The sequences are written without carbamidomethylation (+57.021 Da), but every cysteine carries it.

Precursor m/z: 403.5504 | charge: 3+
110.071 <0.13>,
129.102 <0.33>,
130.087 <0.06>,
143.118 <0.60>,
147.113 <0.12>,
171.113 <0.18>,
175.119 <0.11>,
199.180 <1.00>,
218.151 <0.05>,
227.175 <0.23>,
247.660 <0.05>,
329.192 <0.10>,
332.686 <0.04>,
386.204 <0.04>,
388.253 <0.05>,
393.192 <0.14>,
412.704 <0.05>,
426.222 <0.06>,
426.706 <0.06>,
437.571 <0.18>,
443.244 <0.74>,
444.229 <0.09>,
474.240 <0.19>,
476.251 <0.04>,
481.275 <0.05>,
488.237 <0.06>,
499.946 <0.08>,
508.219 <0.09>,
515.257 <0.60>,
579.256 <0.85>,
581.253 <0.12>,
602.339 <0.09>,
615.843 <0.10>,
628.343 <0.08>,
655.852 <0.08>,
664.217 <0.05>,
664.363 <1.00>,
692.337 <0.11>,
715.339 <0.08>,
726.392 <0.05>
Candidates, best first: {"DNRTEVHLPK": 0.90}
Share of listed intensity explained: 13%; Bonds covered: 3 of 9; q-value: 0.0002; Observed mass: 1207.629 Da; Stretches of unproven order: D1-V6, L8-P9
Fragment assignments:
147.113  y1
247.660  y4^2
715.339  b6
426.706  b7^2
129.102  y1-H2O
130.087  y1-NH3
481.275  y8-H2O^2
474.240  b8-H2O^2
110.071  imm H

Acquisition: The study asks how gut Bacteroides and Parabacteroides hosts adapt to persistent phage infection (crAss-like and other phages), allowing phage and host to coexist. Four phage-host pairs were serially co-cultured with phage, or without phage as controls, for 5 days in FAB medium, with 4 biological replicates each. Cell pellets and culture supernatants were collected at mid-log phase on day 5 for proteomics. Proteolysis was carried out with trypsin. The instrument was Orbitrap Exploris 480, and the fragmentation method was HCD.